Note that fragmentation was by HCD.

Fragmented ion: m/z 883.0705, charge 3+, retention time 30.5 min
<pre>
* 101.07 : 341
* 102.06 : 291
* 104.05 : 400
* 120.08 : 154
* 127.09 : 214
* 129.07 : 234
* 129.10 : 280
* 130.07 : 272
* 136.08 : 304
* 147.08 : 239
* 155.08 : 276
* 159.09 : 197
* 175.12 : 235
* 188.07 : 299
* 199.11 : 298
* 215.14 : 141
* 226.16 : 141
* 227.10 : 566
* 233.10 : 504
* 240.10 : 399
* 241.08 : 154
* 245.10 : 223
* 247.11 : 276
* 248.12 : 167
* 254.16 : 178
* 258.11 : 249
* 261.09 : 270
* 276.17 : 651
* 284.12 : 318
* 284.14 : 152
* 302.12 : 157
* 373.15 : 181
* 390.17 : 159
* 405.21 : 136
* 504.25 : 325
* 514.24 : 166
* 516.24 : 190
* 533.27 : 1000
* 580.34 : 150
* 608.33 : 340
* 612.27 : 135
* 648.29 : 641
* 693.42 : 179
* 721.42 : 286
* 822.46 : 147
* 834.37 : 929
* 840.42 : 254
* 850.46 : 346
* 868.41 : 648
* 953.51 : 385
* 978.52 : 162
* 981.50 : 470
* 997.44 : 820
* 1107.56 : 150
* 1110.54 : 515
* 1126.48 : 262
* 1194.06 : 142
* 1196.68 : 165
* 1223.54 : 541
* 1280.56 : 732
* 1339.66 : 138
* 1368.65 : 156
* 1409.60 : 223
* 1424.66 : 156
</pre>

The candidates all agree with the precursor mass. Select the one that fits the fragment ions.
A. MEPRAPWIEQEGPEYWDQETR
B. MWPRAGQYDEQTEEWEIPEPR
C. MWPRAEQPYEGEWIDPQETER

Answer: A

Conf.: secure
Peaks accounted for: imm(Q) 101.07, imm(E) 102.06, imm(M) 104.05, internal GP-CO 127.09, imm(Y) 136.08, internal GP 155.08, imm(W) 159.09, y1 175.12, internal EP-CO 199.11, internal EP 227.10, a2 233.10, internal EQ-H2O 240.10, internal PR 254.16, internal EQ 258.11, b2 261.09, y2 276.17, internal EGP 284.12, b5-H2O 2+ 284.14, internal PEY 390.17, y3 405.21, b4 514.24, y4-NH3 516.24, y4 533.27, internal PRAPW 608.33, y9 2+ 612.27, y5 648.29, internal PRAPWI 721.42, y6 834.37, a7 840.42, b7 868.41, a8 953.51, b8 981.50, y7 997.44, b9 1110.54, y8 1126.48, y19 2+ 1194.06, y9 1223.54, y10 1280.56, y11 1409.60, b12 1424.66